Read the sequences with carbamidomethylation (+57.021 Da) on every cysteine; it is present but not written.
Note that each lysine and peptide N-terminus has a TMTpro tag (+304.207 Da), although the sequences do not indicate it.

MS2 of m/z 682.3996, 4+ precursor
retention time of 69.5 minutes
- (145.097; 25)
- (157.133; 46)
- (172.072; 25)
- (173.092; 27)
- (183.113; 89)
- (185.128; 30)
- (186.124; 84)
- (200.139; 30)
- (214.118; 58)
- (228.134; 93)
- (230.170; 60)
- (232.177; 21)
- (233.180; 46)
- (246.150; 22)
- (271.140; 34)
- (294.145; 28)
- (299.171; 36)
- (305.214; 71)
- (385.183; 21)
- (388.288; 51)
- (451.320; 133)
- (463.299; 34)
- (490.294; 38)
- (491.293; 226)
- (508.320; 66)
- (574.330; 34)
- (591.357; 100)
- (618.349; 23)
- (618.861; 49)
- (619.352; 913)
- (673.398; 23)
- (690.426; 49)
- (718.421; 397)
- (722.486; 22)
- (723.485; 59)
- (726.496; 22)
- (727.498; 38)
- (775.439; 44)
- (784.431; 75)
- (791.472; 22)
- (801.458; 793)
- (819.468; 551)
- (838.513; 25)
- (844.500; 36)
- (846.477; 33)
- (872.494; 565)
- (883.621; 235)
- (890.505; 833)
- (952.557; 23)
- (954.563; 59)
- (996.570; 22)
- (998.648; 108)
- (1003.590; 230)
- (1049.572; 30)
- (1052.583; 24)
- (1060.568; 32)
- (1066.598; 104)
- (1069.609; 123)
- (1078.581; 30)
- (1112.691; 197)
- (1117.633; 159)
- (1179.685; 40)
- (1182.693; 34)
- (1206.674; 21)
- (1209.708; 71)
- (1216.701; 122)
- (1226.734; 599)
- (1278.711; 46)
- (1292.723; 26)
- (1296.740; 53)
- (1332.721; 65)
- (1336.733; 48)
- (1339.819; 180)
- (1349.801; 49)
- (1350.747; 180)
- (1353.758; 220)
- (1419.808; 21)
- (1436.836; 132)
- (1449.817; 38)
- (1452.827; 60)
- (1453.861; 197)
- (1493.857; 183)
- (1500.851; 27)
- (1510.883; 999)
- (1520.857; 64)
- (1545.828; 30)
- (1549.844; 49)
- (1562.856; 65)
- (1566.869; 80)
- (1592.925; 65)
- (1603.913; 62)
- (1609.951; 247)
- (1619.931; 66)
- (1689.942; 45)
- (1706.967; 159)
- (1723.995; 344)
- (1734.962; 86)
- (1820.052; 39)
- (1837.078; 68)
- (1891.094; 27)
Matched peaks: 451.320 y1 +K | 883.621 y2 +K | 998.648 y3 +D | 1112.691 y4 +N | 1226.734 y5 +N | 1339.819 y6 +I | 1453.861 y7 +N | 1510.883 y8 +G | 1609.951 y9 +V | 1723.995 y10 +N | 1837.078 y11 +I | 954.563 y12 2+ +A | 491.293 b1 +W | 619.352 b2 +Q | 718.421 b3 +V | 819.468 b4 +T | 890.505 b5 +A | 1003.590 b6 +I | 1117.633 b7 +N | 1216.701 b8 +V | 1500.851 b11 +GNI | 1209.708 y5-NH3 | 1436.836 y7-NH3 | 1493.857 y8-NH3 | 1592.925 y9-NH3 | 1706.967 y10-NH3 | 1820.052 y11-NH3 | 1891.094 y12-NH3 | 996.570 y13-NH3 2+ | 801.458 b4-H2O | 872.494 b5-H2O | 463.299 a1 | 591.357 a2 | 690.426 a3 | 791.472 a4 | 145.097 internal TA-CO | 157.133 internal AI-CO | 172.072 internal GN | 173.092 internal TA | 185.128 internal AI | 186.124 internal NV-CO | 200.139 internal QV-CO | 214.118 internal NV | 228.134 internal QV | 271.140 internal NVG | 299.171 internal AIN | 385.183 internal NVGN | 305.214 whole tag
Possible peptides:
* WQVTAINVGNINNDKK 0.99
PTMs: only the fixed ones | Elemental formula: C103[13C]21H203N27[15N]6O34 | Order not shown by the fragments: none

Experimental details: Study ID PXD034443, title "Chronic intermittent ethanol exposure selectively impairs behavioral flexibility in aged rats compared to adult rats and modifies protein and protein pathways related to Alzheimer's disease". The sample is from Rattus norvegicus. The sample: material: hippocampus; time: aged (70 weeks old at start); tmt mix: ethanol gavage and water gavage rats; fraction: 18. The protease here was trypsin. Source instrument: Q Exactive HF.